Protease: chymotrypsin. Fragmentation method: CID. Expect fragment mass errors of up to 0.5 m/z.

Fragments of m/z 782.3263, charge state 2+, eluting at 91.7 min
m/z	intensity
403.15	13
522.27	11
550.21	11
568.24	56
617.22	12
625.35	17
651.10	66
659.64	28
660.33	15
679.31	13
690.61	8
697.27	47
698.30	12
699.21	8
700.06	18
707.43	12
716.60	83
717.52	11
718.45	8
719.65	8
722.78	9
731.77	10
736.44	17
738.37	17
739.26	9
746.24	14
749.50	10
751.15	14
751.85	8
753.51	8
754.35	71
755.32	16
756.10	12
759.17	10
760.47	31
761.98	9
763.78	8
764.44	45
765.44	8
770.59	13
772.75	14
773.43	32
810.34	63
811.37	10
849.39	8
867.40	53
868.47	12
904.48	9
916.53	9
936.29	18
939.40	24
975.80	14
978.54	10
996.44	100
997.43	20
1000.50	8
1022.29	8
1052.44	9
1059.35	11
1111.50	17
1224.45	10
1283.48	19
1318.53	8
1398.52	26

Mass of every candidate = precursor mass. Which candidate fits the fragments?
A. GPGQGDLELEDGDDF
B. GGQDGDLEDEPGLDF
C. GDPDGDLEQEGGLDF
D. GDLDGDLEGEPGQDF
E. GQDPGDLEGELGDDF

A, which is GPGQGDLELEDGDDF. Matched b and y fragment ions: 13 for A, 3 for B, 3 for C, 3 for D and 4 for E.

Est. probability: 99%
Annotated peaks:
y5-H2O	550.21
y5	568.24
b7	625.35
y6	697.27
y6 isotope	698.30
b8-H2O	736.44
b8	754.35
b8 isotope	755.32
precursor-H2O++	773.43
y7	810.34
y7 isotope	811.37
b9-H2O	849.39
b9	867.40
b9 isotope	868.47
y8	939.40
b10-H2O	978.54
b10	996.44
b10 isotope	997.43
y9	1052.44
b11	1111.50
y11	1224.45
b13	1283.48
b14	1398.52